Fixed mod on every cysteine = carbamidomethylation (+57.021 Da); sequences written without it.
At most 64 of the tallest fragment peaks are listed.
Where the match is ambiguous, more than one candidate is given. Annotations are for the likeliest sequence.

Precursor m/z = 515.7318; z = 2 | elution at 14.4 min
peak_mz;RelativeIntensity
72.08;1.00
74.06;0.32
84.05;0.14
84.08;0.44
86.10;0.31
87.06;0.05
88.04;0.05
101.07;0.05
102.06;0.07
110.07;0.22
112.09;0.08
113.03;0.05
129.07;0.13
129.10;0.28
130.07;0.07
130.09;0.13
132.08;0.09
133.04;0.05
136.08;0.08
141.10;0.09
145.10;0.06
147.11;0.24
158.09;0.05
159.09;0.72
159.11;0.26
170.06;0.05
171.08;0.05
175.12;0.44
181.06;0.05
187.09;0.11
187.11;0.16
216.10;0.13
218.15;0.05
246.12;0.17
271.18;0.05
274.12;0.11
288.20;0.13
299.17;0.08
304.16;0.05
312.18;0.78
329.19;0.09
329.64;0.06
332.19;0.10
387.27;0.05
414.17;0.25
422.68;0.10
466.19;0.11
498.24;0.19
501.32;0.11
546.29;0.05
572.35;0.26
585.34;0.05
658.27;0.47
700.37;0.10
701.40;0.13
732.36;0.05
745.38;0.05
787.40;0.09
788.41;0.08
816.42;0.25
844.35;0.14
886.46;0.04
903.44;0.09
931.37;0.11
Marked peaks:
175.12 → y1+
312.18 → y2+
498.24 → y4+
658.27 → y5+
329.64 → y5++
844.35 → y6+
422.68 → y6++
931.37 → y7+
466.19 → y7++
187.11 → b2+
158.09 → y1-NH3+
414.17 → y6-NH3++
159.11 → a2+
246.12 → SW-CO internal
274.12 → SW internal
72.08 → immonium V
88.04 → immonium D
110.07 → immonium H
112.09 → immonium R-NH3
133.04 → immonium C(cam)
159.09 → immonium W
Peptide call: VSWCADHR [very high, 99%]
Modified residues: only the fixed ones | Chemical formula: C43H63N15O13S | Calculated monoisotopic mass: 1029.4450 Da | Precursor mass error: +3.9 ppm | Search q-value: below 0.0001

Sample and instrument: Proteins were subjected to digestion with trypsin. Fragmented by HCD.